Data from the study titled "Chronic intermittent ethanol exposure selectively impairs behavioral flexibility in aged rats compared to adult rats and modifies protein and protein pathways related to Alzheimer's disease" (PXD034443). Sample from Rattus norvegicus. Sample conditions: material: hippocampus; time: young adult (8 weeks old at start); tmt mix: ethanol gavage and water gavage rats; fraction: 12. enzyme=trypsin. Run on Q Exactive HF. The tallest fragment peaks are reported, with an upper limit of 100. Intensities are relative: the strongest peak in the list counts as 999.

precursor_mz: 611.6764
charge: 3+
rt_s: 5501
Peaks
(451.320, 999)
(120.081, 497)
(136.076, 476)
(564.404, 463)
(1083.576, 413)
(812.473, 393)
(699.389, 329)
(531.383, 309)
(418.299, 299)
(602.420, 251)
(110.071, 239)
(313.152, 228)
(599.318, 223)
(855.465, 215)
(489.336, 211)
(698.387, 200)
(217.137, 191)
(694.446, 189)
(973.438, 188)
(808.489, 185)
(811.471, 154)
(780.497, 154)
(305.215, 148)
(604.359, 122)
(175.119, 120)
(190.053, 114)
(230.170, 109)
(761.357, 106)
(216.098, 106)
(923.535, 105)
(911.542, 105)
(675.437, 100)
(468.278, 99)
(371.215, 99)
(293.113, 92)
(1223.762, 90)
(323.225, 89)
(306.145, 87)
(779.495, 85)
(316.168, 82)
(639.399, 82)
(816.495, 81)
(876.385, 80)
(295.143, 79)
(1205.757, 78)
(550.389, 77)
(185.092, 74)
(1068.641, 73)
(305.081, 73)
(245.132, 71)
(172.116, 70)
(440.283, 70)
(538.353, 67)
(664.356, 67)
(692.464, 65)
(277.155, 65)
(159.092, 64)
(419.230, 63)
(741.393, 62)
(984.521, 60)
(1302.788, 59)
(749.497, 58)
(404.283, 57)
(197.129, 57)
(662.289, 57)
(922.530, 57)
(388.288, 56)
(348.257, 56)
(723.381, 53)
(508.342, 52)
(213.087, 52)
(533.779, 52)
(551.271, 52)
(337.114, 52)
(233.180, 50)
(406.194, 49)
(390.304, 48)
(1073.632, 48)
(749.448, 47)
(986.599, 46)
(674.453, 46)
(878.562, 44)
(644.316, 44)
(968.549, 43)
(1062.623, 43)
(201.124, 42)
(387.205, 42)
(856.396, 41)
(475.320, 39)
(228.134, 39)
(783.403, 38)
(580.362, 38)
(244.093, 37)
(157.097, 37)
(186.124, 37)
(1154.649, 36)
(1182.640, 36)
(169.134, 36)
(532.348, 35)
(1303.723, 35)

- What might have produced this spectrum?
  {"MLAAYLYEVSQLK[TMTpro]": "confident, 99%"}

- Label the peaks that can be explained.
  136.076 -> imm Y, 217.137 -> a2, 245.132 -> b2, 305.215 -> tag ion, 306.145 -> int AAY, 316.168 -> b3, 387.205 -> b4, 406.194 -> int LYE, 419.230 -> int LAAY, 451.320 -> y1, 564.404 -> y2, 674.453 -> y3-H2O, 675.437 -> y3-NH3, 692.464 -> y3, 779.495 -> y4, 878.562 -> y5

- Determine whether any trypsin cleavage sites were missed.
  It has none.

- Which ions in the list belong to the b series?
  b2, b3 and b4.

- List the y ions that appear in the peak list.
  y1, y2, y3, y4 and y5.